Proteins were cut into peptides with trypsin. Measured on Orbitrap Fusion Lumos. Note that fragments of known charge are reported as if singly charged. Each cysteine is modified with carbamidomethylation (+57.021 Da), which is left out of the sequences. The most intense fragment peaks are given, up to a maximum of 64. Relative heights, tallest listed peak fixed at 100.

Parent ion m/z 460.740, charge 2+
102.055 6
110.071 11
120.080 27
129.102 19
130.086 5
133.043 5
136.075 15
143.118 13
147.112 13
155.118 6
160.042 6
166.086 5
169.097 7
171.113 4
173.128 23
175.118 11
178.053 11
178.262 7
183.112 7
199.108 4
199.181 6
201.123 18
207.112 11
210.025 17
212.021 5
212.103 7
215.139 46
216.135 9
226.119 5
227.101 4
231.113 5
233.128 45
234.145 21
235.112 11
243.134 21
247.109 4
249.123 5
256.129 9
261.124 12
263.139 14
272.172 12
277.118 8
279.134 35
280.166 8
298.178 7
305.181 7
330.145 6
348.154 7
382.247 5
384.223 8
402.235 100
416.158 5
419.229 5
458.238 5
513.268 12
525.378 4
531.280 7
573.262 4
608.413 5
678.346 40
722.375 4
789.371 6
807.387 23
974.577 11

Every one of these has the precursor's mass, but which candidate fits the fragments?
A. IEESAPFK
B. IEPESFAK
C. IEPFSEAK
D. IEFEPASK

D
Ion types: b and y; matched: 4 for A, 4 for B, 4 for C and 8 for D.

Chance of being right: 99%
Peak annotations: imm E = 102.055; imm F = 120.080; y1-H2O = 129.102; y1-NH3 = 130.086; y1 = 147.112; PA internal = 169.097; EP-CO internal = 199.108; a2 = 215.139; y2-H2O = 216.135; EP internal = 227.101; y2 = 234.145; b2 = 243.134; EF-CO internal = 249.123; PAS internal = 256.129; EF internal = 277.118; y3 = 305.181; y4-H2O = 384.223; y4 = 402.235; y5-H2O = 513.268; y5 = 531.280; y6 = 678.346; y7-H2O = 789.371; y7 = 807.387